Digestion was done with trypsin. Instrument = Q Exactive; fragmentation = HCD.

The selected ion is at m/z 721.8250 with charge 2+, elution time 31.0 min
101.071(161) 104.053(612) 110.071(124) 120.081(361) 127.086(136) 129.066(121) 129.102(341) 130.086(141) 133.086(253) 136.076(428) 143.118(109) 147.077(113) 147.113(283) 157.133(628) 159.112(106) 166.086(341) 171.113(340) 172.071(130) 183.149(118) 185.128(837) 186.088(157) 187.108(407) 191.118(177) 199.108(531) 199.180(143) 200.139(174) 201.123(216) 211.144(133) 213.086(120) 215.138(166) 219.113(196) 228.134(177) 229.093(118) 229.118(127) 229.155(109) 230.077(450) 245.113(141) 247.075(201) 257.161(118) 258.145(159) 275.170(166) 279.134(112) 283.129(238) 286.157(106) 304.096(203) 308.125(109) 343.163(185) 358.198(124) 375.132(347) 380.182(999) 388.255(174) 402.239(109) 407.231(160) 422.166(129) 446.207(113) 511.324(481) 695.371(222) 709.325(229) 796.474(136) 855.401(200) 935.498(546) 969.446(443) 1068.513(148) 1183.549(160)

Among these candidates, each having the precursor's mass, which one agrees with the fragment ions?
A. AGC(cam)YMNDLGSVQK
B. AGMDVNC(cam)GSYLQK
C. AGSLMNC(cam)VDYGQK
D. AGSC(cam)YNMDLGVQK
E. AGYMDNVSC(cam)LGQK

Selected: B, AGMDVNC(cam)GSYLQK. Per candidate, the matched b and y ions number 3 for A, 10 for B, 3 for C, 3 for D and 3 for E.

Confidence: 99%
Peaks accounted for: 101.071 = a2; 104.053 = immonium M; 129.066 = b2; 129.102 = y1-H2O; 130.086 = y1-NH3; 136.076 = immonium Y; 147.113 = y1; 257.161 = y2-H2O; 258.145 = y2-NH3; 275.170 = y2; 304.096 = int GMD; 308.125 = int GSY; 375.132 = b4; 388.255 = y3; 695.371 = y6; 855.401 = y7; 969.446 = y8; 1068.513 = y9; 1183.549 = y10